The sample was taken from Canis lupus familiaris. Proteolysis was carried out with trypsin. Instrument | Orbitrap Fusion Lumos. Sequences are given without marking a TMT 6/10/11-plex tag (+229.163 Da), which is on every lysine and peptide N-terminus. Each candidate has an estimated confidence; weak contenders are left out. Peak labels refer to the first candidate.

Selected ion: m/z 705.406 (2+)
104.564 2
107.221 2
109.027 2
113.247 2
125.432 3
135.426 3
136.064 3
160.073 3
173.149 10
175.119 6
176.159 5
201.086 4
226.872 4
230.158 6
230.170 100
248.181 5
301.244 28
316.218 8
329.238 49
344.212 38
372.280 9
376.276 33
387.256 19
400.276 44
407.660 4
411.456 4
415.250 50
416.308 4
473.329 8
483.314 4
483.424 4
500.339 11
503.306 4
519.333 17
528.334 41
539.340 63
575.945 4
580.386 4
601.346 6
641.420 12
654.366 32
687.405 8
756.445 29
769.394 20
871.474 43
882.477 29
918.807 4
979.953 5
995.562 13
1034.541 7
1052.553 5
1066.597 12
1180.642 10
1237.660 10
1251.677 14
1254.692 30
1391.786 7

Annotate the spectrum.
m/z 376.276: y1 +K
m/z 539.340: y2 +Y
m/z 654.366: y3 +D
m/z 769.394: y4 +D
m/z 882.477: y5 +I
m/z 995.562: y6 +I
m/z 1066.597: y7 +A
m/z 344.212: b1 +N
m/z 415.250: b2 +A
m/z 528.334: b3 +I
m/z 641.420: b4 +I
m/z 756.445: b5 +D
m/z 871.474: b6 +D
m/z 1034.541: b7 +Y
m/z 316.218: a1
m/z 387.256: a2
m/z 500.339: a3
m/z 230.170: intact tag

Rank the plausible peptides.
  NAIIDDYK [99%]

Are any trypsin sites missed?
Zero.

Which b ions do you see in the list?
b1, b2, b3, b4, b5, b6 and b7.

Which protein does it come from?
non-specific serine/threonine protein kinase (MAPKAPK2, A0A8I3MIH0), residues 77 to 84; the same sequence is also encoded elsewhere (other genes: 3).

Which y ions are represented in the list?
y1, y2, y3, y4, y5, y6 and y7.